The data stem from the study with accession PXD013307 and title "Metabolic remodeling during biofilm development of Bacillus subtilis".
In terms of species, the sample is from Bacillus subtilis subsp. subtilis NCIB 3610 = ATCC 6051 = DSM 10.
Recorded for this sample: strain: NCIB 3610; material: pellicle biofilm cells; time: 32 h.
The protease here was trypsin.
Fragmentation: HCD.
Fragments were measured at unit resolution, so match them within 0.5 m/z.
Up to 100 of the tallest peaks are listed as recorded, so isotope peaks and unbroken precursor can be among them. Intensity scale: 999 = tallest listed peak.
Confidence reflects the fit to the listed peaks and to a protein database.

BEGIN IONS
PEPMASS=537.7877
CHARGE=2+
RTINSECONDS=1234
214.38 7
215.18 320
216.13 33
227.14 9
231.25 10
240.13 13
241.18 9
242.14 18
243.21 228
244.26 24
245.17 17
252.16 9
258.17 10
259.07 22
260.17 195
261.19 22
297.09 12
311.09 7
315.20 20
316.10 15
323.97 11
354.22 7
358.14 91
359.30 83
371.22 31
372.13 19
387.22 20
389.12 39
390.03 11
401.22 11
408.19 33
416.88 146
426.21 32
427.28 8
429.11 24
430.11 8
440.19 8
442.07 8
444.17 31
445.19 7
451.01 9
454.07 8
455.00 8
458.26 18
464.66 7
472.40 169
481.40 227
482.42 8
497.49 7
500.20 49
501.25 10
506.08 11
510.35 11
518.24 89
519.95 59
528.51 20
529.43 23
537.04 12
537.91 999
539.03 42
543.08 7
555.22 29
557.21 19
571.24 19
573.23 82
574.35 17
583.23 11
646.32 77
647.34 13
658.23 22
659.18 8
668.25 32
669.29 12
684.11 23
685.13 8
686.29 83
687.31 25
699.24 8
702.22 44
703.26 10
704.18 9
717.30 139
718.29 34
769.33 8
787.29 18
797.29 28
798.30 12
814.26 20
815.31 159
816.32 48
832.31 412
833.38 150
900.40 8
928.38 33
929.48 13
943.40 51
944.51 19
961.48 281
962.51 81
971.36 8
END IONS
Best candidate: IEDAKEEIK
P(correct): 0.99
Chemical formula: C46H79N11O18; Calculated mass: 1073.5605 Da; Cleavages seen: 8 of 8; Species: Bacillus subtilis; Observed mass: 1073.561 Da
Fragment matches: 260.17 y2, 389.12 y3, 518.24 y4, 646.32 y5, 717.30 y6, 832.31 y7, 416.88 y7++, 961.48 y8, 481.40 y8++, 243.21 b2, 358.14 b3, 429.11 b4, 557.21 b5, 686.29 b6, 815.31 b7, 928.38 b8, 242.14 y2-H2O, 371.22 y3-H2O, 500.20 y4-H2O, 943.40 y8-H2O, 668.25 b6-H2O, 797.29 b7-H2O, 215.18 a2, 787.29 a7, 390.03 y3 M+1, 430.11 b4 M+1, 647.34 y5 M+1, 687.31 b6 M+1, 718.29 y6 M+1, 816.32 b7 M+1, 833.38 y7 M+1, 929.48 b8 M+1, 944.51 y8-H2O M+1, 962.51 y8 M+1